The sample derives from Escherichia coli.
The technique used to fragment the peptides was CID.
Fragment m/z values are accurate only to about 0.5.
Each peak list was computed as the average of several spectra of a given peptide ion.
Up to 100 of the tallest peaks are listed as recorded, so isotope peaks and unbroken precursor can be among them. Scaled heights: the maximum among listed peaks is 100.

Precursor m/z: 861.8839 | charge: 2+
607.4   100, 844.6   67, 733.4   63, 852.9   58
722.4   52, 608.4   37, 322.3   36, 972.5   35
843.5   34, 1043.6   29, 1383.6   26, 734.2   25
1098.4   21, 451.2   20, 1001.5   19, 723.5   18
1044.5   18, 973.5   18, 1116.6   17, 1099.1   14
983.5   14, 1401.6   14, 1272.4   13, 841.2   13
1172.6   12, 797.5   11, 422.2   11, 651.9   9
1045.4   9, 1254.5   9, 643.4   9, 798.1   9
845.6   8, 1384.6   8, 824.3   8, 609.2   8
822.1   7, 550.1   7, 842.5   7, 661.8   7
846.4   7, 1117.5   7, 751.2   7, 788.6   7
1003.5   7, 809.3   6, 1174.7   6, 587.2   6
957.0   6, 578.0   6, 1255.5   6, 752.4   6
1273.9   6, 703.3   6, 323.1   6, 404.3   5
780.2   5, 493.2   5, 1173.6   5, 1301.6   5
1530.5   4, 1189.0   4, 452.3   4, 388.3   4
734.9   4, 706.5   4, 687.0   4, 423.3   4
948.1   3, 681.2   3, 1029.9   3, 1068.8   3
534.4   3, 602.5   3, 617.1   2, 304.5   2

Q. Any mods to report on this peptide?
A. No.

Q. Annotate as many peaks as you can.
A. 322.3 = y2 +FR, 451.2 = y3 +E, 607.4 = y5 +GV, 722.4 = y6 +D, 972.5 = y8 +LH, 1043.6 = y9 +A, 1172.6 = y10 +E, 1301.6 = y11 +E, 797.5 = y13^2 +EY, 422.2 = b3 +EEY, 751.2 = b6 +EEA, 1001.5 = b8 +LH, 1116.6 = b9 +D, 1401.6 = b12 +GVE, 842.5 = y7-NH3, 404.3 = b3-H2O, 983.5 = b8-H2O, 1098.4 = b9-H2O, 1254.5 = b11-H2O, 1383.6 = b12-H2O, 852.9 = parent-H2O^2, 423.3 = b3 iso1, 452.3 = y3 iso1, 608.4 = y5 iso1, 723.5 = y6 iso1, 973.5 = y8 iso1, 1044.5 = y9 iso1, 1117.5 = b9 iso1, 1255.5 = b11-H2O iso1, 1384.6 = b12-H2O iso1

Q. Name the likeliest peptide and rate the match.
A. EEYEEALHDGVEFR
Certainty: 0.99